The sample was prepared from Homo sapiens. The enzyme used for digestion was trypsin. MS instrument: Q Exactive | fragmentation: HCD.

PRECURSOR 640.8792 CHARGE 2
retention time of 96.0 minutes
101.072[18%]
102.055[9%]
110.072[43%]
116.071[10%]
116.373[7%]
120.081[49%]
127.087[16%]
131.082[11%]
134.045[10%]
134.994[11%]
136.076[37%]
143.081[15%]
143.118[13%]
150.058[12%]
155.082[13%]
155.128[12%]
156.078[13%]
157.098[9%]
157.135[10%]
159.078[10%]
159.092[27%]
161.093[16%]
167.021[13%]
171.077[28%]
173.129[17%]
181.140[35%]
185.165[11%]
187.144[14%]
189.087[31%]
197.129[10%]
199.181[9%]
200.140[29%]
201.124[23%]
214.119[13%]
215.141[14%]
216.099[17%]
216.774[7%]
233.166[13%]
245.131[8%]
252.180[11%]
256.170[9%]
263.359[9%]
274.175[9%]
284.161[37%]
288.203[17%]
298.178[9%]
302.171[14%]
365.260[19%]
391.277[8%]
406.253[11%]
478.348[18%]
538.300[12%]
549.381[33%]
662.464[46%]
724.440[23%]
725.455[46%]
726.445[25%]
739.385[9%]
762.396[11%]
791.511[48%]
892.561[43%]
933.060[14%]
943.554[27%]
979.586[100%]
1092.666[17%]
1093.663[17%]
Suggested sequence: STISTELALALR(+6.02) - 0.99
Precursor error: -0.3 ppm
Share of listed intensity explained: 40%
Bond coverage: 9 of 11
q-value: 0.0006
Protein match: Cytosolic Fe-S cluster assembly factor NUBP2 (NUBP2, Q9Y5Y2)
Order not shown by the fragments: S1-T2, A10-L11
Interpreted peaks: imm. E (102.06) | a2 (161.09) | b2-H2O (171.08) | y1 (181.14) | b2 (189.09) | a3 (274.18) | b3-H2O (284.16) | b3 (302.17) | y3 (365.26) | y4 (478.35) | y5 (549.38) | y6 (662.46) | y7 (791.51) | y8 (892.56) | y9 (979.59) | y10 (1092.67) | y10 13C (1093.66)